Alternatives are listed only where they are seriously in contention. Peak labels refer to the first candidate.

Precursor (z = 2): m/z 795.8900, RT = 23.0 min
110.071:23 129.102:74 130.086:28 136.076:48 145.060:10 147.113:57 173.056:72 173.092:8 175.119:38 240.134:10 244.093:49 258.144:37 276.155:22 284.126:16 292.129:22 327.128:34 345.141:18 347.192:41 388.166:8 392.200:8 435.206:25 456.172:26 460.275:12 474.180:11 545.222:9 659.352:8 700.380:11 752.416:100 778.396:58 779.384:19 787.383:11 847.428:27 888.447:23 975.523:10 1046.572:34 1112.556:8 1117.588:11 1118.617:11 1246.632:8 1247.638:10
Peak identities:
- 147.113: y1+ +K
- 276.155: y2+ +E
- 347.192: y3+ +A
- 460.275: y4+ +L
- 847.428: y7+ +C[Carbamidomethyl]NL
- 975.523: y8+ +K
- 1046.572: y9+ +A
- 1117.588: y10+ +A
- 1246.632: y11+ +E
- 173.056: b1+ +[Carbamyl]-E
- 244.093: b2+ +A
- 345.141: b3+ +T
- 474.180: b4+ +E
- 545.222: b5+ +A
- 129.102: y1-H2O+
- 130.086: y1-NH3+
- 258.144: y2-H2O+
- 327.128: b3-H2O+
- 456.172: b4-H2O+
- 145.060: a1+
- 787.383: precursor-NH3++
- 173.092: int. AT
- 388.166: int. C[Carbamidomethyl]NL
- 1247.638: y11+ M+1
ID: [Carbamyl]-EATEAAKC[Carbamidomethyl]NLLAEK - 99%
Modified residues: carbamylation on the N-terminus and carbamidomethylation on C8; Chemical formula: C65H111N19O25S; Precursor mass error: -4.1 ppm; Source protein: Alpha-2-HS-glycoprotein (AHSG, P02765); Organism: Homo sapiens; Precursor neutral mass: 1589.765 Da; Order not fixed by the main ion series: C8-L10

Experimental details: Sampled organism(s): Homo sapiens. Sample details: material: lung tissue; clinical group: adjacent non-tumor lung; method: label-free LC-MS/MS, Q Exactive, basic reversed-phase fractionation; fraction: bRPLC fraction 03. Protein cleavage by trypsin. The spectra were recorded with HCD fragmentation.